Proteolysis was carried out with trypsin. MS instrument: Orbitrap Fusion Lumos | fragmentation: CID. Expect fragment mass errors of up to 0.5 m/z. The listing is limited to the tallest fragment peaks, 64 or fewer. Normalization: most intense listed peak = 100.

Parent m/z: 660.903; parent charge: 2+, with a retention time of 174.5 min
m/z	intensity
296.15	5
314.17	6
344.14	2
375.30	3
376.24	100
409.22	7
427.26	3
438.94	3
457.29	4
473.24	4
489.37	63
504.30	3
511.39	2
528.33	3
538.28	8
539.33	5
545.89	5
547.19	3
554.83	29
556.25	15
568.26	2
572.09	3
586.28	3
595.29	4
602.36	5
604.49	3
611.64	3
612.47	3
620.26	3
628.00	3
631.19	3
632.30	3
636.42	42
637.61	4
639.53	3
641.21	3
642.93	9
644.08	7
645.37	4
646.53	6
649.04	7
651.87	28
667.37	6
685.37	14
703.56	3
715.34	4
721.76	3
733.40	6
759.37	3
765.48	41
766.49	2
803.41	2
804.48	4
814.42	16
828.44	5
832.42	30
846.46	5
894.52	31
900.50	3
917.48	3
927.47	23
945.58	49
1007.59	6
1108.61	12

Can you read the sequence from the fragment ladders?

For precursor m/z 660.903 and charge 2+: neutral mass 1319.791 Da.

y ions: C-terminus first, starting mass water plus a proton (19.018):
y1 376.24: +357.22 = K(+229.16)
y2 489.37: +113.13 = L/I
y3 636.42: +147.05 = F
y4 765.48: +129.06 = E
y5 894.52: +129.04 = E
y6 1007.59: +113.07 = L/I
y7 1108.61: +101.02 = T
Beyond the last y ion, up to the whole peptide (MH+): 212.19 = a gap that could be D + P, or L/I + V

Beginning at a proton (1.007), read the b ions from the N-terminus:
b? 314.17: +313.16 = a stretch that the mass alone does not identify
b? 427.26: +113.09 = L/I
b? 556.25: +128.99 = E
b? 685.37: +129.12 = E
b? 832.42: +147.05 = F
b? 945.58: +113.16 = L/I
What remains between the final b ion and the whole peptide (MH+, less water)? 357.21 = K(+229.16)

Partial sequence: [212.19]TLEEFLK(+229.16). Any L could be I.

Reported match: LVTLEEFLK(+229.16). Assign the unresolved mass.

212.19 Da is LV, whose residues add up to 212.152.
Its calculated mass is 1319.790 Da, and the precursor gives 1319.791.

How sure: firm
Ion assignments: {"376.24": "y(1)", "489.37": "y(2)", "945.58": "b(8)", "636.42": "y(3)", "765.48": "y(4)", "894.52": "y(5)", "832.42": "b(7)", "554.83": "y(7)^2", "651.87": "parent-H2O^2", "927.47": "b(8)-H2O", "814.42": "b(7)-H2O", "556.25": "b(5)", "685.37": "b(6)", "1108.61": "y(7)", "538.28": "b(5)-H2O", "409.22": "b(4)-H2O", "667.37": "b(6)-H2O", "1007.59": "y(6)", "314.17": "b(3)", "296.15": "b(3)-H2O", "804.48": "a(7)", "637.61": "y(3) iso1", "427.26": "b(4)", "528.33": "a(5)", "504.30": "y(6)^2", "766.49": "y(4) iso1"}